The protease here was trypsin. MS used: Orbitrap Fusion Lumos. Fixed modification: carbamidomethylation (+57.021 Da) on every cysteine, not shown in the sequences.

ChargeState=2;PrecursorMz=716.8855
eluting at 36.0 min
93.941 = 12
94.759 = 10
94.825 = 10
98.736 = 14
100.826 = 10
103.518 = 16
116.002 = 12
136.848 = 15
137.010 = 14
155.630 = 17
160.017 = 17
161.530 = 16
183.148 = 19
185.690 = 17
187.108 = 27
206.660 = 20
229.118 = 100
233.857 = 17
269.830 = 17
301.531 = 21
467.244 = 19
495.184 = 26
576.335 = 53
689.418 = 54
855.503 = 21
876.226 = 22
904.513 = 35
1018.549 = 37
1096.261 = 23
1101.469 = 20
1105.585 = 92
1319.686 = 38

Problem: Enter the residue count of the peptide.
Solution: Peptide length = 13 residues.

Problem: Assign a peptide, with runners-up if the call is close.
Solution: IDVSNSQITNTLK
Conf.: very strong, 99%
Close rivals: n/a

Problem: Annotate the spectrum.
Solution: y5 = 576.335, y6 +I = 689.418, y8 +SQ = 904.513, y9 +N = 1018.549, y10 +S = 1105.585, y12 +DV = 1319.686, b2 +ID = 229.118, int. VS = 187.108